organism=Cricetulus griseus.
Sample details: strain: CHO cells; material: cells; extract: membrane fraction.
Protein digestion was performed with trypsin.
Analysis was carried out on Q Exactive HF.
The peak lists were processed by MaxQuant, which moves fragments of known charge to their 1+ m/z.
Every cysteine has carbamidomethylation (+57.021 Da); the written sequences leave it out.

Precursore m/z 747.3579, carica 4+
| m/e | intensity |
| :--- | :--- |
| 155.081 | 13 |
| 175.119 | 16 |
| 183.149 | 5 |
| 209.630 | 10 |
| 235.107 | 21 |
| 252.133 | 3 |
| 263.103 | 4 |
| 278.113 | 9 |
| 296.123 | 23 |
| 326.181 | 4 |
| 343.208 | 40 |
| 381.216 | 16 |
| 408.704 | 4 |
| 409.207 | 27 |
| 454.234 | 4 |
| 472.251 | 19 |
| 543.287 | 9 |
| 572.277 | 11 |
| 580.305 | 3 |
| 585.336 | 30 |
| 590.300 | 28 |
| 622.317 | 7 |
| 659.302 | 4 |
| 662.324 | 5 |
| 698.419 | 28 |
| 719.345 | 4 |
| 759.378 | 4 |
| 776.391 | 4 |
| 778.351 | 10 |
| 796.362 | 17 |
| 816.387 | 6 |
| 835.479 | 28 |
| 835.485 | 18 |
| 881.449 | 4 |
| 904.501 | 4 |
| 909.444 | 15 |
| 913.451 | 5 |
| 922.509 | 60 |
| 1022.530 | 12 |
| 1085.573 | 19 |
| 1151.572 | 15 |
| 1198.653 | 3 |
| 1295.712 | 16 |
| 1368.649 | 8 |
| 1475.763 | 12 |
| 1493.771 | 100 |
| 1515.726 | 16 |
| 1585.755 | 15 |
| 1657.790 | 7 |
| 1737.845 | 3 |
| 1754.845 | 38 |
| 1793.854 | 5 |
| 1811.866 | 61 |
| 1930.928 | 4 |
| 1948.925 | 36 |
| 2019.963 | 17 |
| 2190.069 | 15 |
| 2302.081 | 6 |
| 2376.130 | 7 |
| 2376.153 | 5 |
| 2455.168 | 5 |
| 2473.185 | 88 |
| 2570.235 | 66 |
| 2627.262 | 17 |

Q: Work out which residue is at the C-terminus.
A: Arginine, R.

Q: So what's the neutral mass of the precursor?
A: 2985.402 Da, where the mass equals 4 times (m/z − 1.00728).

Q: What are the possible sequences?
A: DFPGPPGEGLAHGPAAFSYTAIQDGDSRR
Certainty: 0.98
Alternatives: none close

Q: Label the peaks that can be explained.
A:
175.119,y1 +R
209.630,y3++ +SR
590.300,y5 +GD
1368.649,y12
1515.726,y13 +F
1657.790,y15 +AA
1754.845,y16 +P
1811.866,y17 +G
1948.925,y18 +H
2019.963,y19 +A
2190.069,y21 +GL
2376.130,y23 +GE
2473.185,y24 +P
2570.235,y25 +P
2627.262,y26 +G
263.103,b2 +DF
1793.854,y17-H2O
1930.928,y18-H2O
2302.081,y22-NH3
2455.168,y24-H2O
235.107,a2
155.081,internal-PG
252.133,internal-PGP

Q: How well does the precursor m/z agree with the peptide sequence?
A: Against the calculated m/z of 747.3574, the error is +0.7 ppm.